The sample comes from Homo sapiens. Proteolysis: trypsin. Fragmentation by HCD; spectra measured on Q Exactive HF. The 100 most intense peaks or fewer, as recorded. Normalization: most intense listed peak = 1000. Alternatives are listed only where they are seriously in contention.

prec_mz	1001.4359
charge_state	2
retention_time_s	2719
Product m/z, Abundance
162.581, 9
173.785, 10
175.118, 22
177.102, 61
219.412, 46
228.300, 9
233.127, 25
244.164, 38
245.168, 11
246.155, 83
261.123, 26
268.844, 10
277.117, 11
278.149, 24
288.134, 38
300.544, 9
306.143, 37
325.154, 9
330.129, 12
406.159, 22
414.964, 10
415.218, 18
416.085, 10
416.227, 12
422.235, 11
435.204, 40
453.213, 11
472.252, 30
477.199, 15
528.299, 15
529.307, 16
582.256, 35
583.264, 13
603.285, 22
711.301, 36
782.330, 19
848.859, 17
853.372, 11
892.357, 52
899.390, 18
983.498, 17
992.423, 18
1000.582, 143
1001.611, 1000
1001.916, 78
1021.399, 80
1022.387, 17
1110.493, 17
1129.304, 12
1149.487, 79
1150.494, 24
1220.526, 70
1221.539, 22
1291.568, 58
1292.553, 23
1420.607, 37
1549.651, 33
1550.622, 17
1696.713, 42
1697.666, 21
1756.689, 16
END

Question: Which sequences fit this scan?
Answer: [Carbamidomethyl]-FTFEEAAKEC[Carbamidomethyl]ENQDAR
Reliability: 0.90
Alternative assignments: none in contention

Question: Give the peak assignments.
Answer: 246.155 y2; 1021.399 y8; 1149.487 y9; 1220.526 y10; 177.102 a1; 1291.568 y11; 892.357 y7; 1696.713 y14; 435.204 b3-H2O; 288.134 b2-H2O; 1420.607 y12; 306.143 b2; 711.301 b5; 582.256 b4; 1549.651 y13; 278.149 a2; 1150.494 y9+i; 1221.539 y10+i; 406.159 internal FEE; 175.118 y1; 603.285 y5; 782.330 b6; 992.423 p-H2O²⁺; 899.390 y15²⁺; 848.859 y14²⁺; 1110.493 b9; 1756.689 b14; 477.199 internal FEEA; 583.264 b4+i; 330.129 internal EEA; 853.372 b7; 277.117 internal FE; 453.213 b3

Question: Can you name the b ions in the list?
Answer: b2, b3, b4, b5, b6, b7, b9 and b14.

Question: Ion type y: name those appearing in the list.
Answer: y1, y2, y5, y7, y8, y9, y10, y11, y12, y13, y14 and y15.

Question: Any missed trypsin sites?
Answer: After K8; 1 in total.